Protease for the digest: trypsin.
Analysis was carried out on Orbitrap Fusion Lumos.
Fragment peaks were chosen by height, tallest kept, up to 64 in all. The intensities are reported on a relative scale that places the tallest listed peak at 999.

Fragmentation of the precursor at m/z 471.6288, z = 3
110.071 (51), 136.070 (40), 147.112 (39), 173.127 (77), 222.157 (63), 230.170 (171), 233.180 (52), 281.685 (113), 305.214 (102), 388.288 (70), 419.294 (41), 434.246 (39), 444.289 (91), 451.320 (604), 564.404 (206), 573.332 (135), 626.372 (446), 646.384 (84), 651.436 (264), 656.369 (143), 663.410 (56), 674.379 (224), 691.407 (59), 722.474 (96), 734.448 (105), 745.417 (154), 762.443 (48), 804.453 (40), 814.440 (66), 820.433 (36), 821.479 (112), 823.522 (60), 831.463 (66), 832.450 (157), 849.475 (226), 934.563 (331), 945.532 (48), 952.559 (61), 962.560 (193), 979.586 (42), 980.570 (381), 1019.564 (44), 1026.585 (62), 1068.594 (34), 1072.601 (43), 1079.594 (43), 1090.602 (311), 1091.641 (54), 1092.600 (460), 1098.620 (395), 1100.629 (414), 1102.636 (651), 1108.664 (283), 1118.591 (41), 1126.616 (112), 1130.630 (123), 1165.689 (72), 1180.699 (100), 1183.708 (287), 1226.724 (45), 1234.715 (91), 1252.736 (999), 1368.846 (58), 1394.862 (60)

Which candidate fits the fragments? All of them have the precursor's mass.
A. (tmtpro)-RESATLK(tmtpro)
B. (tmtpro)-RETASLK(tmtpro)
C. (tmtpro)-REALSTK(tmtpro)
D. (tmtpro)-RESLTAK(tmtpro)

B ((tmtpro)-RETASLK(tmtpro)). Count of matched b and y ions: 6 for A, 10 for B, 4 for C and 4 for D.

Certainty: 99%
Fragment ions: intact tag 305.214 | y_1 451.320 | y_2 564.404 | b_2-NH3 573.332 | y_3 651.436 | a_3 663.410 | b_3-NH3 674.379 | b_3 691.407 | y_4 722.474 | a_4 734.448 | b_4-NH3 745.417 | b_4 762.443 | a_5 821.479 | y_5 823.522 | b_5-H2O 831.463 | b_5-NH3 832.450 | b_5 849.475 | a_6 934.563 | b_6-NH3 945.532 | y_6 952.559 | b_6 962.560